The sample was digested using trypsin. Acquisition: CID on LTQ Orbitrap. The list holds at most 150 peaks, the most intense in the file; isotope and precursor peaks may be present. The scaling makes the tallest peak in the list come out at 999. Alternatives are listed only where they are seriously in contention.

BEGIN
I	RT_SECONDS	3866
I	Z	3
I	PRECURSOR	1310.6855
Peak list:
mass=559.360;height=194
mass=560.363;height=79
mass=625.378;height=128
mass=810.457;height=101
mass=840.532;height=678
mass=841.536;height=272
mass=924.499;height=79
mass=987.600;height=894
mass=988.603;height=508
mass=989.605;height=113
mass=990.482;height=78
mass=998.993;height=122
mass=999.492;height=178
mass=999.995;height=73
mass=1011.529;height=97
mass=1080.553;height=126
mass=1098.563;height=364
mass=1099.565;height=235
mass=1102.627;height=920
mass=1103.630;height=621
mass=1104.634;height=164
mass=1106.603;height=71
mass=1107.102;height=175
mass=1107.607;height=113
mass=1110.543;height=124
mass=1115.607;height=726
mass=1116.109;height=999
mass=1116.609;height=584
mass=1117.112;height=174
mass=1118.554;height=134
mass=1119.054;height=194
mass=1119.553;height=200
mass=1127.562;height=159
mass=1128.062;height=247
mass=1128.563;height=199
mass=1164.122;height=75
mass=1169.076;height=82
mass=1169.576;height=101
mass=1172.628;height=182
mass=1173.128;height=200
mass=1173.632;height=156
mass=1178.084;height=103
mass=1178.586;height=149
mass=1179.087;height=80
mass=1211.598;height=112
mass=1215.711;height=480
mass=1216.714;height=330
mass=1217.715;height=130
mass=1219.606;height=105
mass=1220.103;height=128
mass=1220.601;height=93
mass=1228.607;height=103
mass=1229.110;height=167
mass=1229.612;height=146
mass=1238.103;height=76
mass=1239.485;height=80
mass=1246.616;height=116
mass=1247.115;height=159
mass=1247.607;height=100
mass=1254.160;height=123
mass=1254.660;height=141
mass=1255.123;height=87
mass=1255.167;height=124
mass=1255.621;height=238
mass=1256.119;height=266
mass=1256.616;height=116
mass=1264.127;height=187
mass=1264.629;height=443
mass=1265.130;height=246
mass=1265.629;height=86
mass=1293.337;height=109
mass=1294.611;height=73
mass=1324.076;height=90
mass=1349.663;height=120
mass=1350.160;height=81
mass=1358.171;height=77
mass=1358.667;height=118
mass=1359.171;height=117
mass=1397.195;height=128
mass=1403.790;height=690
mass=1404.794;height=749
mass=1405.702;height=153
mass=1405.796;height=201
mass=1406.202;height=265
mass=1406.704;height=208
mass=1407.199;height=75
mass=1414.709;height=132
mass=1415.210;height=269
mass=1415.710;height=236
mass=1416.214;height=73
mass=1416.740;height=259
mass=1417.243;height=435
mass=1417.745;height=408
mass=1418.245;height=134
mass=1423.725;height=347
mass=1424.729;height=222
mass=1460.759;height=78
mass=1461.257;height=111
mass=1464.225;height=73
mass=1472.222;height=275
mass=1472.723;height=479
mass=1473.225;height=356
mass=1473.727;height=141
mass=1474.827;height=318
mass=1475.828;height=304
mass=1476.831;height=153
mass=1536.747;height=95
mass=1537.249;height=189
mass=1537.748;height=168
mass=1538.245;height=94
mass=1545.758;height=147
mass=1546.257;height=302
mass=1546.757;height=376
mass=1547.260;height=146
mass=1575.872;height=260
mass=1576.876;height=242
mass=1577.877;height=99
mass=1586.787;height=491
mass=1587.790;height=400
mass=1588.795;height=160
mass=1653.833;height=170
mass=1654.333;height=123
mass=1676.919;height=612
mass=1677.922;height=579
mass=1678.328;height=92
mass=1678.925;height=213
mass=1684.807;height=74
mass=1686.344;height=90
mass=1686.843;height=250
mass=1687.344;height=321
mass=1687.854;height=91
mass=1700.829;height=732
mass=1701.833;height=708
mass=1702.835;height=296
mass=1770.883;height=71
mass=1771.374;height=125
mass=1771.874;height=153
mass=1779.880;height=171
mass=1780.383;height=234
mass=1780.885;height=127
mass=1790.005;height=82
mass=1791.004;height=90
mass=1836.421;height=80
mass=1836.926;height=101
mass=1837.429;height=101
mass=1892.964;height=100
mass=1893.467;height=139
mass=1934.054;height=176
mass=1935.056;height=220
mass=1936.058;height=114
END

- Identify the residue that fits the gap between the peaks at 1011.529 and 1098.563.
  The observed gap, 87.034, agrees with the residue mass of serine (S), 87.032.

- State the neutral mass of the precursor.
  3929.035 Da [(m/z − 1.00728) × 3].

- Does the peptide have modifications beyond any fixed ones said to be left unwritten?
  Negative.

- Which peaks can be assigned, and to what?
  559.360 (y4+) | 840.532 (y7+) | 987.600 (y8+) | 1102.627 (y9+) | 1215.711 (y10+) | 1403.790 (y12+) | 1474.827 (y13+) | 1575.872 (y14+) | 1676.919 (y15+) | 1790.005 (y16+) | 1934.054 (y18+) | 1115.607 (y21++) | 1172.628 (y22++) | 1254.160 (y23++) | 1416.740 (y26++) | 625.378 (b5+) | 810.457 (b7+) | 924.499 (b8+) | 1011.529 (b9+) | 1098.563 (b10+) | 1423.725 (b13+) | 1586.787 (b14+) | 1700.829 (b15+) | 998.993 (b18++) | 1127.562 (b21++) | 1178.084 (b22++) | 1228.607 (b23++) | 1264.127 (b24++) | 1358.171 (b26++) | 1414.709 (b27++) | 1472.222 (b28++) | 1545.758 (b29++) | 1686.344 (b32++) | 1106.603 (y21-H2O++) | 1107.102 (y21-NH3++) | 1080.553 (b10-H2O+) | 1779.880 (b16-H2O+) | 990.482 (b18-NH3++) | 1118.554 (b21-H2O++) | 1169.076 (b22-H2O++) | 1219.606 (b23-H2O++) | 1255.123 (b24-H2O++) | 1255.621 (b24-NH3++) | 1349.663 (b26-NH3++) | 1536.747 (b29-H2O++) | 1770.883 (b33-NH3++) | 560.363 (y4+ 13C) | 841.536 (y7+ 13C) | 988.603 (y8+ 13C) | 989.605 (y8+ 13C2) | 999.492 (b18++ 13C) | 999.995 (b18++ 13C2) | 1099.565 (b10+ 13C) | 1103.630 (y9+ 13C) | 1104.634 (y9+ 13C2) | 1107.607 (y21-NH3++ 13C) | 1116.109 (y21++ 13C) | 1116.609 (y21++ 13C2) | 1117.112 (y21++ 13C3) | 1119.054 (b21-H2O++ 13C) | 1119.553 (b21-H2O++ 13C2) | 1128.062 (b21++ 13C) | 1128.563 (b21++ 13C2) | 1169.576 (b22-H2O++ 13C) | 1173.128 (y22++ 13C) | 1173.632 (y22++ 13C2) | 1178.586 (b22++ 13C) | 1179.087 (b22++ 13C2) | 1216.714 (y10+ 13C) | 1217.715 (y10+ 13C2) | 1220.103 (b23-H2O++ 13C) | 1220.601 (b23-H2O++ 13C2) | 1229.110 (b23++ 13C) | 1229.612 (b23++ 13C2) | 1254.660 (y23++ 13C) | 1255.167 (y23++ 13C2) | 1256.119 (b24-NH3++ 13C) | 1256.616 (b24-NH3++ 13C2) | 1264.629 (b24++ 13C) | 1265.130 (b24++ 13C2) | 1265.629 (b24++ 13C3) | 1350.160 (b26-NH3++ 13C) | 1358.667 (b26++ 13C) | 1359.171 (b26++ 13C2) | 1404.794 (y12+ 13C) | 1405.796 (y12+ 13C2) | 1415.210 (b27++ 13C) | 1415.710 (b27++ 13C2) | 1416.214 (b27++ 13C3) | 1417.243 (y26++ 13C) | 1417.745 (y26++ 13C2) | 1418.245 (y26++ 13C3) | 1424.729 (b13+ 13C) | 1472.723 (b28++ 13C) | 1473.225 (b28++ 13C2) | 1473.727 (b28++ 13C3) | 1475.828 (y13+ 13C) | 1476.831 (y13+ 13C2) | 1537.249 (b29-H2O++ 13C) | 1537.748 (b29-H2O++ 13C2) | 1538.245 (b29-H2O++ 13C3) | 1546.257 (b29++ 13C) | 1546.757 (b29++ 13C2) | 1547.260 (b29++ 13C3) | 1576.876 (y14+ 13C) | 1577.877 (y14+ 13C2) | 1587.790 (b14+ 13C) | 1588.795 (b14+ 13C2) | 1677.922 (y15+ 13C) | 1678.925 (y15+ 13C2) | 1686.843 (b32++ 13C) | 1687.344 (b32++ 13C2) | 1687.854 (b32++ 13C3) | 1701.833 (b15+ 13C) | 1702.835 (b15+ 13C2) | 1771.374 (b33-NH3++ 13C) | 1771.874 (b33-NH3++ 13C2) | 1780.885 (b16-H2O+ 13C) | 1791.004 (y16+ 13C) | 1935.056 (y18+ 13C) | 1936.058 (y18+ 13C2)

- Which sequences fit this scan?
  LRQNIGQNSSPDIYNPQAGSITTATSLDFPALWLLK (99%)